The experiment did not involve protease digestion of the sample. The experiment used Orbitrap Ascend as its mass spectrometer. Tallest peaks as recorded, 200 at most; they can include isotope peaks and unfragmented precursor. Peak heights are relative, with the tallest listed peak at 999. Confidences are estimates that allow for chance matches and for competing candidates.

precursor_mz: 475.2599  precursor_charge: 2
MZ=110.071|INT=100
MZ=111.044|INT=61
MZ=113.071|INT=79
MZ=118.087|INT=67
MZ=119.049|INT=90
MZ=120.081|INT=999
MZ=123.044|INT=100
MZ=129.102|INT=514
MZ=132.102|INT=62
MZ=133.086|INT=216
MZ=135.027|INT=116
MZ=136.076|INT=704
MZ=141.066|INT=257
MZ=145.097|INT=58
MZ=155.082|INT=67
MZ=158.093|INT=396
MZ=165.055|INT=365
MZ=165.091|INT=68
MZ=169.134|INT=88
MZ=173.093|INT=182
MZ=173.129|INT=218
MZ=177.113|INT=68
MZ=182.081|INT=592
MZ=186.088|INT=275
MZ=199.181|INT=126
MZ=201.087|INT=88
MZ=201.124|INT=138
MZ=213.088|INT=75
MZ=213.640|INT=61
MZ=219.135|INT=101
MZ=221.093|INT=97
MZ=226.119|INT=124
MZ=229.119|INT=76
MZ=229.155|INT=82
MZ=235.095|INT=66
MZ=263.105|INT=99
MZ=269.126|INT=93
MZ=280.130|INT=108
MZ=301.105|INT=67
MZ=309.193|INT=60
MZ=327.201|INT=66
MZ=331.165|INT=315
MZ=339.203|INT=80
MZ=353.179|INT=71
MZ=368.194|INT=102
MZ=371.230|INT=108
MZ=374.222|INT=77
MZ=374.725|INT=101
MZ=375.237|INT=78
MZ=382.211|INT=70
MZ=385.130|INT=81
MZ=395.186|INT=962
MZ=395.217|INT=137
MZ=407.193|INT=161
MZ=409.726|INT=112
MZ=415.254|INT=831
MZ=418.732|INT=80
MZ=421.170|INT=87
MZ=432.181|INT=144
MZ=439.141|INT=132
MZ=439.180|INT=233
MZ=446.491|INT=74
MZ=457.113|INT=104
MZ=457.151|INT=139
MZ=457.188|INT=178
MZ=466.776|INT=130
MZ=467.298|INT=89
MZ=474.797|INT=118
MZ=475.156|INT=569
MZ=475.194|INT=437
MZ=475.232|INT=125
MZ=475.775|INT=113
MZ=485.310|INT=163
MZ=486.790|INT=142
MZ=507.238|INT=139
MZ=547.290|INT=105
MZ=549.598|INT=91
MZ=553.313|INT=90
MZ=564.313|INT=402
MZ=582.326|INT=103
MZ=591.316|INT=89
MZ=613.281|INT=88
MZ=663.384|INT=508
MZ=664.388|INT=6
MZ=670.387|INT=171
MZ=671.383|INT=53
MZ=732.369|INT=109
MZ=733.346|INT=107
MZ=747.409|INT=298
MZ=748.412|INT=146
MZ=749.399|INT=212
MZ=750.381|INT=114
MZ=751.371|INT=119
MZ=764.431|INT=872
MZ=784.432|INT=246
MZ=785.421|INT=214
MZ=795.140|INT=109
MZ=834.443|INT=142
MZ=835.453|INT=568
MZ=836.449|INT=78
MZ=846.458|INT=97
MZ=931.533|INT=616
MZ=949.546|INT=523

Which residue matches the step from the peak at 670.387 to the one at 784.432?
A difference of 114.045 is observed; it matches asparagine (N), residue mass 114.043.

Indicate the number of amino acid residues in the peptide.
9 residues.

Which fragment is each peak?
| m/z | ion |
|---|---|
| 280.13 | y2 +NF |
| 564.31 | y5 +KGV |
| 663.38 | y6 +V |
| 764.43 | y7 +T |
| 186.09 | b2 +NA |
| 670.39 | b7 |
| 784.43 | b8 +N |
| 263.11 | y2-NH3 |
| 547.29 | y5-NH3 |
| 747.41 | y7-NH3 |
| 409.73 | y8-NH3 2+ |
| 269.13 | b3-H2O |
| 368.19 | b4-H2O |
| 553.31 | b6-H2O |
| 158.09 | a2 |
| 120.08 | immonium F |
| 664.39 | y6 isotope |
| 748.41 | y7-NH3 isotope |

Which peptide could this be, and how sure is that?
NATVKGVNF
Confidence: near certain, 99%
Lower-ranked matches: n/a

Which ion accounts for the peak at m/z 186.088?
m/z: 186.088 | Ion: b2 | Description: the first 2 residues (NA), charge 1+

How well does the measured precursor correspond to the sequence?
The calculated m/z comes out at 475.2587, for an error of +2.5 ppm.

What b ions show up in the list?
b2, b7 and b8.

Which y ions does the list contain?
y2, y5, y6 and y7.